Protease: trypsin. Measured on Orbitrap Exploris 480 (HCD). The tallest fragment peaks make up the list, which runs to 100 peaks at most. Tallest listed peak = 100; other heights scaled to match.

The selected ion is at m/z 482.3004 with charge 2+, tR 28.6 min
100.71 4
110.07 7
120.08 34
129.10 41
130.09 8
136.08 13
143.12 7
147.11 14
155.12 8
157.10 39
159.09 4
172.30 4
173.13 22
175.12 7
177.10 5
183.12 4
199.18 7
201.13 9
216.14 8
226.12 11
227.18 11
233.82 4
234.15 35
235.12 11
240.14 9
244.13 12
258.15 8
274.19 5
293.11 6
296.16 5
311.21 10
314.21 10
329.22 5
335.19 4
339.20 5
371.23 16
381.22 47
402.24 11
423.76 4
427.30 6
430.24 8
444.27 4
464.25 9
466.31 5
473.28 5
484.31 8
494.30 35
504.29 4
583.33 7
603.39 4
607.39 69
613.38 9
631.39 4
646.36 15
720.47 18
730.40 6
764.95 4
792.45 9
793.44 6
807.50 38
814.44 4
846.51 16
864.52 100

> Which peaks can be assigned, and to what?
147.11 y1 | 234.15 y2 | 381.22 y3 | 494.30 y4 | 607.39 y5 | 720.47 y6 | 807.50 y7 | 864.52 y8 | 157.10 b2 | 244.13 b3 | 130.09 y1-NH3 | 846.51 y8-H2O | 423.76 y8-H2O++ | 226.12 b3-H2O | 339.20 b4-H2O | 129.10 a2 | 216.14 a3 | 173.13 int. SI-CO | 199.18 int. IL-CO | 201.13 int. SI | 227.18 int. IL | 240.14 int. GSI-H2O | 258.15 int. GSI | 314.21 int. SIL | 371.23 int. GSIL | 427.30 int. SILL | 120.08 Imm-F

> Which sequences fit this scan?
VGSILLFSK (near certain, 99%)

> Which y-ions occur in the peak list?
y1, y2, y3, y4, y5, y6, y7 and y8.

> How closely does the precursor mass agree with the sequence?
Using the theoretical m/z of 482.2973, one obtains an error of +6.4 ppm.

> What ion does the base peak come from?
That's y8 at m/z 864.52, in other words the last 8 residues (GSILLFSK), charge 1+.

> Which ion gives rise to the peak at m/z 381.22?
m/z 381.22 is labelled y3, which refers to the last 3 residues (FSK), charge 1+.